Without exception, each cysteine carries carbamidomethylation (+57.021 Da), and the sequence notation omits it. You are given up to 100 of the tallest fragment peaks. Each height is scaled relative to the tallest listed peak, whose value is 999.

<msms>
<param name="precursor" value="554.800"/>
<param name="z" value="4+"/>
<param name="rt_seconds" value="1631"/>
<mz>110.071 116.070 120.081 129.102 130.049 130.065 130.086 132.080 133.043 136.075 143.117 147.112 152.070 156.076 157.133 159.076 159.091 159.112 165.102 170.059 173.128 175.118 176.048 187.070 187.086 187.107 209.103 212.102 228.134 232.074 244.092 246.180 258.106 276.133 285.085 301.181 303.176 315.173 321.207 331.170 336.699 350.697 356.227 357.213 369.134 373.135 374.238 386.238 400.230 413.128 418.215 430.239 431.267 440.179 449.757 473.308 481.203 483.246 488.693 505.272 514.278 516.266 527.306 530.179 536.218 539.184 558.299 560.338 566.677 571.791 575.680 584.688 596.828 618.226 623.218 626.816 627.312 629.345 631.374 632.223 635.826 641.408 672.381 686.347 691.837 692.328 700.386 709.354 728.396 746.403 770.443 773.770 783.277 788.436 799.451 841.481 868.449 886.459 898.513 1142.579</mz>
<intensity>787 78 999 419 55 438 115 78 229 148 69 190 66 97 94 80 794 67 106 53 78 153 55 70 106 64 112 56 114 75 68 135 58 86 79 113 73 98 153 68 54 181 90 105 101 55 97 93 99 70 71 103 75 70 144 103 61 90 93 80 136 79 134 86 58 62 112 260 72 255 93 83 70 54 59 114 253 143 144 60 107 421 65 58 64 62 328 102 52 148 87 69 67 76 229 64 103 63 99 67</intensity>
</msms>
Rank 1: ALHHGLAVFQDEGAEPLKQR - probable, 90%
Modified residues: none
Explained intensity: 43%
Backbone bonds with an ion: 14 of 19
Precursor neutral mass: 2215.171 Da
Peak labels:
110.071 immonium H
120.081 immonium F
157.133 a2
159.076 int EG-CO
175.118 y1
187.070 int EG
244.092 int QD
258.106 int EGA
276.133 int FQ
303.176 y2
321.207 y5(2+)
350.697 b7(2+)
373.135 int QDE
400.230 b8(2+)
431.267 y3
449.757 y8(2+)
505.272 y9-H2O(2+)
514.278 y9(2+)
516.266 b5
571.791 y10(2+)
626.816 y11-H2O(2+)
627.312 y11-NH3(2+)
629.345 b6
635.826 y11(2+)
641.408 y5
700.386 b7
709.354 y12(2+)
770.443 y6
799.451 b8
841.481 y7
898.513 y8
1142.579 y10

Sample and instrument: Species sampled: Homo sapiens. Fragmentation = HCD.